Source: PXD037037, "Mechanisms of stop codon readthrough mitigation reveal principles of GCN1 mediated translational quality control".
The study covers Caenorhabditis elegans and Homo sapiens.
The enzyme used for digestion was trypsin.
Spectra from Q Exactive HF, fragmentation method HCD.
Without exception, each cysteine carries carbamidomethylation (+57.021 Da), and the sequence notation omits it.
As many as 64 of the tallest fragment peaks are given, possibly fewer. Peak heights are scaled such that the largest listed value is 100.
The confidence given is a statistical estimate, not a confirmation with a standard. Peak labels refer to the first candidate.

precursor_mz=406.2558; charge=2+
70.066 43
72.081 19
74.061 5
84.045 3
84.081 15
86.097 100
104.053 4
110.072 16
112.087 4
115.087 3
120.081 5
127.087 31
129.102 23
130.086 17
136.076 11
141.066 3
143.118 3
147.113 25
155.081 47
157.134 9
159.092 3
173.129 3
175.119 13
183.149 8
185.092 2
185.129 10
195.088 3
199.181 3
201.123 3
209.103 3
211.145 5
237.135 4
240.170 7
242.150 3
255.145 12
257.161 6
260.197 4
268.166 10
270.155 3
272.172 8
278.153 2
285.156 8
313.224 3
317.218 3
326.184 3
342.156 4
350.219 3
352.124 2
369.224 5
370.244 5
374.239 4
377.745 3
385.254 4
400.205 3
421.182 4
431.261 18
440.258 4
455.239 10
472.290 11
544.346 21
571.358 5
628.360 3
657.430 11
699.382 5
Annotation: {"147.113": "y1", "260.197": "y2", "317.218": "y3", "374.239": "y4", "431.261": "y5", "544.346": "y6", "657.430": "y7", "377.745": "y8^2", "155.081": "b2", "268.166": "b3", "129.102": "y1-18", "130.086": "y1-17", "127.087": "a2", "240.170": "a3", "183.149": "internal PL-28", "211.145": "internal PL", "285.156": "internal LGGG", "70.066": "Imm-P", "84.081": "Imm-K-17", "86.097": "Imm-L/I"}
Ranked matches:
1. GPLLGGGIK, very high
Chemical formula: C37H66N10O10
Calculated monoisotopic mass: 810.4963 Da
Precursor mass error: +0.9 ppm
Share of listed intensity explained: 63%
Backbone bonds with an ion: 8 of 8
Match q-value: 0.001
Protein match: Translation machinery-associated protein 7 homolog (F49C12.11, Q20588)
Protein positions: 51-59
Taxon: Caenorhabditis elegans